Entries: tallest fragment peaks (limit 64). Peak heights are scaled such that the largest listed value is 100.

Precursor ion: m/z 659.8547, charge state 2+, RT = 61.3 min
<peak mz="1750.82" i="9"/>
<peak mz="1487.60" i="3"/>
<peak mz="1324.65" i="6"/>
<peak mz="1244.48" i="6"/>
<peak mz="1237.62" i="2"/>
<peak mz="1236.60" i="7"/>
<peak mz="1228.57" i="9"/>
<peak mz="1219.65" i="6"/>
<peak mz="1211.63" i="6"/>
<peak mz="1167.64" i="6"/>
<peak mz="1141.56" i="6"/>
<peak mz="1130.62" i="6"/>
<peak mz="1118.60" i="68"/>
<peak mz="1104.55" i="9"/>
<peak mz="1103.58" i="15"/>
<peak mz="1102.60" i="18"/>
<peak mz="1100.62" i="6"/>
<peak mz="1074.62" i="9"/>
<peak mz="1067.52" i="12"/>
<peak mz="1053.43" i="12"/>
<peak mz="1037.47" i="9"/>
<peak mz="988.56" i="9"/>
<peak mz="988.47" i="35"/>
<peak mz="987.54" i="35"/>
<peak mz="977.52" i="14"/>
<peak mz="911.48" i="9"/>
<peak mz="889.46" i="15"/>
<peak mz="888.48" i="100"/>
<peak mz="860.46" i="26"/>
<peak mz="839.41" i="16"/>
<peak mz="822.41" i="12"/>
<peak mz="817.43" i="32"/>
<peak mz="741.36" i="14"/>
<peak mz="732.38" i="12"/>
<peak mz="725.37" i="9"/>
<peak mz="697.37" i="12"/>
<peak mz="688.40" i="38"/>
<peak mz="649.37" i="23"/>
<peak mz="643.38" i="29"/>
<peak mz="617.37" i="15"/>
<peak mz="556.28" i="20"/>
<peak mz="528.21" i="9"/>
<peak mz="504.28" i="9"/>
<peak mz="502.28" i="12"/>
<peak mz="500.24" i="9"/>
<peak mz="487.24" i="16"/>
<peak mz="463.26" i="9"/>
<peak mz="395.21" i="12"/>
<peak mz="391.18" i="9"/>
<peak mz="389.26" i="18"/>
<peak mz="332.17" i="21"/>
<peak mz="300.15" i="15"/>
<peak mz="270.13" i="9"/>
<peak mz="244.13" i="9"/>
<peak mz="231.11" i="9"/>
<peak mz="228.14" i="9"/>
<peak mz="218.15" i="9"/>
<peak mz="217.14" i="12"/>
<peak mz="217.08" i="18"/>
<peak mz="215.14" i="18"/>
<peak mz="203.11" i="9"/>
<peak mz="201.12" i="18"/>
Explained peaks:
b2: 201.12
y3: 389.26
y4-NH3: 487.24
b5: 502.28
y4: 504.28
y5: 617.37
y6: 688.40
y7: 817.43
y8: 888.48
y9: 987.54
y10: 1118.60
Suggested sequence: TVMVAEALDITR
Chance of being right: 99%
Mods: none | Chemical formula: C56H99N15O19S | Monoisotopic mass: 1317.6962 Da | Share of listed intensity explained: 38% | Bonds covered: 8 of 11 | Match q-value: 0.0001 | Stretches of unproven order: T1-V2, I10-R12

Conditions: Sampled organism(s): Oncorhynchus mykiss. Conditions of this sample: material: posterior intestinal mucosa; treatment: mock exposure (sterile tryptic soya broth); time: 3 days post exposure; extract: FASP tryptic digest. For digestion, trypsin was used. The measurements were made on TripleTOF 5600.